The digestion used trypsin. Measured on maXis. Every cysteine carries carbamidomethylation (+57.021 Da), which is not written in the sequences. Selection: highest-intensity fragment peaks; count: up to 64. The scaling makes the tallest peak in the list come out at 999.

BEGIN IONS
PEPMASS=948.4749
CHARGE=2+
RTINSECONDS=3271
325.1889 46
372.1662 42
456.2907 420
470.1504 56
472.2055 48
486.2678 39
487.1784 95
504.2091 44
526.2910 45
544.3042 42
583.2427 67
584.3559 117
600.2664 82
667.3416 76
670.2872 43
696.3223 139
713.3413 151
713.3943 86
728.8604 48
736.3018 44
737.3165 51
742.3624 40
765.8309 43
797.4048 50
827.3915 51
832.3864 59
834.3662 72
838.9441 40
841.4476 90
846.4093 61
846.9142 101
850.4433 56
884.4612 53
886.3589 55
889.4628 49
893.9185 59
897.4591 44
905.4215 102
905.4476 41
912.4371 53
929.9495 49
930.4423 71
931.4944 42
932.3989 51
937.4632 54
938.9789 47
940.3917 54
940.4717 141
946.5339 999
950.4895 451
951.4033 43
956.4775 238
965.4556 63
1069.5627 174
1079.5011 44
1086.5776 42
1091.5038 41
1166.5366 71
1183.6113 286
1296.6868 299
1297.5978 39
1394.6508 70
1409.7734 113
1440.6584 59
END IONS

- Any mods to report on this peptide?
  No, none to report.

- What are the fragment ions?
  y4	456.2907
y5	584.3559
y6	713.3943
y7	841.4476
y8	956.4775
y9	1069.5627
y10	1183.6113
y11	1296.6868
y12	1409.7734
b5	487.1784
b6	600.2664
b7	713.3413
b8	827.3915
b9	940.4717
b13	1440.6584
b5-NH3	470.1504
b6-NH3	583.2427
b7-NH3	696.3223
b11-NH3	1166.5366

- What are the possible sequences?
  * DNEGALLNLDQEQPALR: 99%

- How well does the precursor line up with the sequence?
  The calculated m/z comes out at 948.4765, for an error of -1.7 ppm.

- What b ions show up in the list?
  b5, b6, b7, b8, b9 and b13.

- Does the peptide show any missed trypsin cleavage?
  The peptide contains none.